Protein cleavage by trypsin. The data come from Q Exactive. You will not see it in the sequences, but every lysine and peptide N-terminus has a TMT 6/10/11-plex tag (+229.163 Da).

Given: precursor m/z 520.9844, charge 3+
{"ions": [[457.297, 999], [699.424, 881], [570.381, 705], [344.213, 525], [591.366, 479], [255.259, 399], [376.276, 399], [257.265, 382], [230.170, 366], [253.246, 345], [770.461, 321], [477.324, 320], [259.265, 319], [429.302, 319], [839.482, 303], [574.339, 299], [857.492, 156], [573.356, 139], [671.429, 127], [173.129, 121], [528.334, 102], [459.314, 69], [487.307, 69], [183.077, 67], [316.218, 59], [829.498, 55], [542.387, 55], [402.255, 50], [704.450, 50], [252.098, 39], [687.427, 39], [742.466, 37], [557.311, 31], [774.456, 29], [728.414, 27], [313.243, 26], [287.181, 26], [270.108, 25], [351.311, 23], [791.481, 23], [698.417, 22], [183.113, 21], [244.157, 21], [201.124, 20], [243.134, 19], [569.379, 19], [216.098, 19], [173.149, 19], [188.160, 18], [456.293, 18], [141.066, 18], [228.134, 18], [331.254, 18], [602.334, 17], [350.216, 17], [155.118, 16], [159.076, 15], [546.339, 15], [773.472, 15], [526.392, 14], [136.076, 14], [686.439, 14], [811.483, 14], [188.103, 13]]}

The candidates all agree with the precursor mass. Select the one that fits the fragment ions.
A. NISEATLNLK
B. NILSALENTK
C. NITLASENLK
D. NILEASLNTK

Choice D (NILEASLNTK).

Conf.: 0.99
Ion assignments:
ion	m/z
y1+	376.276
y2+	477.324
y3+	591.366
y4+	704.450
y5+	791.481
b1+	344.213
b2+	457.297
b3+	570.381
b4+	699.424
b5+	770.461
b6+	857.492
y2-H2O+	459.314
y3-H2O+	573.356
y3-NH3+	574.339
y3-H2O++	287.181
y4-H2O+	686.439
y4-NH3+	687.427
y5-H2O+	773.472
y5-NH3+	774.456
b6-H2O+	839.482
a1+	316.218
a2+	429.302
a3+	542.387
a4+	671.429
a5+	742.466
a6+	829.498
internal AS-H2O	141.066
internal AS	159.076
internal SL-CO	173.129
internal SL-H2O	183.113
internal NT-CO	188.103
internal SL	201.124
internal NT	216.098
internal LN	228.134
internal LE	243.134
intact tag	230.170